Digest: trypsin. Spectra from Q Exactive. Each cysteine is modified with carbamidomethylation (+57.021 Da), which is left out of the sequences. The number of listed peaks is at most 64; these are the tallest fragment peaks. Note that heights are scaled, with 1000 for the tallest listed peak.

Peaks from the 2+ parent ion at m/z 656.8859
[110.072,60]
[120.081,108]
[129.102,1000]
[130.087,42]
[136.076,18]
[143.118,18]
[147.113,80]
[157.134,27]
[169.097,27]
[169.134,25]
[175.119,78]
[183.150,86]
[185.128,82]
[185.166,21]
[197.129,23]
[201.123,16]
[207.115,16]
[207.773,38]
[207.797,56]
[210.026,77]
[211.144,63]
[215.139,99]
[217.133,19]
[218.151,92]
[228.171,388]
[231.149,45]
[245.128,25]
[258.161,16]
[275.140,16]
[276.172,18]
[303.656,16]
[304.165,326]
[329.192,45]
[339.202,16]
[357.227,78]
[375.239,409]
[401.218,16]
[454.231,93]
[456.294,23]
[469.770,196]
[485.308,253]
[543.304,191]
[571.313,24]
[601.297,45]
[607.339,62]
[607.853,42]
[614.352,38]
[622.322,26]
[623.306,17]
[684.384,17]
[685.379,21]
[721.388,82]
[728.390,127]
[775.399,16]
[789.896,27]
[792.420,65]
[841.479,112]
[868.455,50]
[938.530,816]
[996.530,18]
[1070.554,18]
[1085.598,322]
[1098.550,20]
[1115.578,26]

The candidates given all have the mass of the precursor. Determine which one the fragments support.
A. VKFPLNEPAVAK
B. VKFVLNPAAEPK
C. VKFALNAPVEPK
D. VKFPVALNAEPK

A = VKFPLNEPAVAK.

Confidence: 99%
Annotated peaks: [(147.113, "y1"), (218.151, "y2"), (485.308, "y5"), (614.352, "y6"), (728.390, "y7"), (841.479, "y8"), (938.530, "y9"), (469.770, "y9 2+"), (1085.598, "y10"), (543.304, "y10 2+"), (228.171, "b2"), (375.239, "b3"), (129.102, "y1-H2O"), (130.087, "y1-NH3"), (201.123, "y2-NH3"), (211.144, "b2-NH3"), (357.227, "b3-H2O"), (169.097, "PA internal"), (217.133, "FP-CO internal"), (245.128, "FP internal"), (276.172, "KF internal"), (339.202, "PAVA internal"), (454.231, "PLNE internal"), (622.322, "PLNEPA internal"), (120.081, "imm. F")]